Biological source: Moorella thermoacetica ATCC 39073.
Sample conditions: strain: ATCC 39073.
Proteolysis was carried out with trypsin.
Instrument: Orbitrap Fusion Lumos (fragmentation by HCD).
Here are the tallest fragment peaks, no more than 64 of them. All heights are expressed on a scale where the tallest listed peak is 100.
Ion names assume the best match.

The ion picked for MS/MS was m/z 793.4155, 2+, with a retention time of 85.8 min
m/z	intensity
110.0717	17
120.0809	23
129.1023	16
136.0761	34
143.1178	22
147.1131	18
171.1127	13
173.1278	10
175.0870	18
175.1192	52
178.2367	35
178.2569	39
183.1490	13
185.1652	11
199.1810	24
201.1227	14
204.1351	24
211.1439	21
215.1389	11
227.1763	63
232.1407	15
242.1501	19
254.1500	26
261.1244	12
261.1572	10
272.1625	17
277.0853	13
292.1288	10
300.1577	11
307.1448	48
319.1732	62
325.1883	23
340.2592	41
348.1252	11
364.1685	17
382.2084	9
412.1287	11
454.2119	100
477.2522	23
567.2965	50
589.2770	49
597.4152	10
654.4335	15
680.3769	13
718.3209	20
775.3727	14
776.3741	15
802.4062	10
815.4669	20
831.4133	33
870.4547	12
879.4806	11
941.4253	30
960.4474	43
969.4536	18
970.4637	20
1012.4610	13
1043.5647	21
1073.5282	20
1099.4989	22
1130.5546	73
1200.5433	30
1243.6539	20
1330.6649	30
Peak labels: 175.1192 (y1 +R) | 589.2770 (y5) | 718.3209 (y6 +E) | 960.4474 (y8 +EI) | 1073.5282 (y9 +L) | 1130.5546 (y10 +G) | 1330.6649 (y12 +SL) | 325.1883 (b4-H2O) | 254.1500 (internal AIS-H2O) | 272.1625 (internal AIS) | 300.1577 (internal GLE)
Sequence: AAISLGLEIEPGMER
Match confidence: firm
Elemental formula: C68H116N18O23S; Calculated mass: 1584.8181 Da; Matched intensity: 23%; Bonds covered: 7 of 14; Neutral mass: 1584.816 Da; Order not shown by the fragments: A1-I3, S4-L5, E8-I9, P11-E14